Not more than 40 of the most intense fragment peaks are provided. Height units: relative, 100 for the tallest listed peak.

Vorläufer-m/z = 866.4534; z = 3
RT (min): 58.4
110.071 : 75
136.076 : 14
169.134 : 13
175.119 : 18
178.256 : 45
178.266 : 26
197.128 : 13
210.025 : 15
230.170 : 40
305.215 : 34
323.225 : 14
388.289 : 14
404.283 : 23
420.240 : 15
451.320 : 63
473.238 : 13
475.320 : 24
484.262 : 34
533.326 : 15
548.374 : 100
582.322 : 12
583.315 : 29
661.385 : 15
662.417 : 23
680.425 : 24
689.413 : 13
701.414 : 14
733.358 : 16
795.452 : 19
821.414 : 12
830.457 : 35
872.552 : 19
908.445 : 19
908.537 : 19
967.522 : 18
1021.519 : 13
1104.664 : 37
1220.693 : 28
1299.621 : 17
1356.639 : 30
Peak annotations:
immonium H	110.071
immonium Y	136.076
int. PV-CO	169.134
int. PV	197.128
intact tag	305.215
b1	420.240
y1	451.320
b2	533.326
b3	661.385
y3-H2O	662.417
y3	680.425
y4	795.452
b4	821.414
b5	908.445
y5	908.537
y7	1104.664
b8	1299.621
b9	1356.639
Best candidate: [TMTpro]-DLQC[Carbamidomethyl]SLYN[Deamidated]GHPVLDTQK[TMTpro] (prob. 98%)
Mass error: -2.6 ppm; Bonds covered: 12 of 16; From protein: ADAMTS-like 5 (Adamtsl5, D3Z689); Location: 106-122; Taxon: Mus musculus; Stretches of unproven order: L6-N8, P11-V12, T15-Q16

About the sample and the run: Species sampled: Mus musculus. Recorded for this sample: material: heart. Peptides were generated by digestion with trypsin. How were the spectra acquired? On Orbitrap Fusion Lumos, using HCD.